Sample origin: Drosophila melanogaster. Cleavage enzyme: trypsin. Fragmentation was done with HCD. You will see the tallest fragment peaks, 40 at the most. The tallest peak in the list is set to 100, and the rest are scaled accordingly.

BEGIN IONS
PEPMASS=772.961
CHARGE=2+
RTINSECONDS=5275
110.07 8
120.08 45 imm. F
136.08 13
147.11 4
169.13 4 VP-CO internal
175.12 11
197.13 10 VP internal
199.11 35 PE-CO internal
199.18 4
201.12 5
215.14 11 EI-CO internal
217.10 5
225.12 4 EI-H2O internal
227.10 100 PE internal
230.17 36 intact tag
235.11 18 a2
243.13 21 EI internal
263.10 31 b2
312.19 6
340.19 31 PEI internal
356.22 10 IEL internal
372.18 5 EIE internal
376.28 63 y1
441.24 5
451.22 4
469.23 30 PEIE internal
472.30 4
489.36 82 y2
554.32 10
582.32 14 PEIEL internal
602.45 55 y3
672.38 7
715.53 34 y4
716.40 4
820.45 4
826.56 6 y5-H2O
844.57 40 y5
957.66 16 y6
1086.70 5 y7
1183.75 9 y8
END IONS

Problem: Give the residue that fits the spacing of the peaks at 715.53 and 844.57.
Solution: The residue mass of glutamate (E) is 129.04, which matches the gap of 129.04.

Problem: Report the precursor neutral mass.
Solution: The expression (m/z − 1.00728) × 2 evaluates to 1543.907 Da.

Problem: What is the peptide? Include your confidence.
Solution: FDVPEIELIIK(+229.16)
Confidence in the match: 0.99

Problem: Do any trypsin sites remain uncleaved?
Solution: Zero missed sites.